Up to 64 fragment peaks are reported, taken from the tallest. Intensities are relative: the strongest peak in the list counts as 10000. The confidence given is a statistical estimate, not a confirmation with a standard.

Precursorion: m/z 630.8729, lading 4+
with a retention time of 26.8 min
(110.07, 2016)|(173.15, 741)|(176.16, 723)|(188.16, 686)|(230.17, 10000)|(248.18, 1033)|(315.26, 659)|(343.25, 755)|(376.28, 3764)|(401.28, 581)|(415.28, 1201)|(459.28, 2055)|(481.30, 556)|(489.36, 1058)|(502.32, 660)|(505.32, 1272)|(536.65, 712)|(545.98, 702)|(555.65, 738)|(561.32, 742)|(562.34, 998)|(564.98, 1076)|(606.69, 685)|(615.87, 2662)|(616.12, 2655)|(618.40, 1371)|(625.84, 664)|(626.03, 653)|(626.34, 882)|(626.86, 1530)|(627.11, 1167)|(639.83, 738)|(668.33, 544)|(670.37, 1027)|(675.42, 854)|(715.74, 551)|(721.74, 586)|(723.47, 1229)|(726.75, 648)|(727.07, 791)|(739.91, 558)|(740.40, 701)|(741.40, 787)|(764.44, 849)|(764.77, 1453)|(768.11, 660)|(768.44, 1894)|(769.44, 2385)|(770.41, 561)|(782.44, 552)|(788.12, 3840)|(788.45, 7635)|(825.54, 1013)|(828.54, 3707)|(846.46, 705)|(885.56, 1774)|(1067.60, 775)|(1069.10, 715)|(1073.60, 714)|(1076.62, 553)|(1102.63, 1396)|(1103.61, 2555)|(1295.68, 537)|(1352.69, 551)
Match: [+229.1629]-LK[+229.1629]EC[+57.0215]C[+57.0215]E[+57.0215]K[+229.1629]PLLEK[+229.1629]
Estimated probability: 0.60
Close rivals: [+229.1629]-LK[+229.1629]EC[+57.0215]C[+57.0215]EK[+229.1629]PLLE[+57.0215]K[+229.1629] [0.10]; other [0.30]
The doubt is over which residue is modified.
Annotated peaks, taking the likeliest candidate:
376.28 → y1
505.32 → y2
618.40 → y3
828.54 → y5
846.46 → y9(2+)
343.25 → b1
415.28 → b3(2+)
564.98 → b7(3+)
715.74 → b11(3+)
315.26 → a1
230.17 → whole tag

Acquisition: This sample is of Homo sapiens origin. The sample: material: vitreous humor. Protein digestion was performed with trypsin. The spectra come from Orbitrap Exploris 480, and fragmentation was by HCD.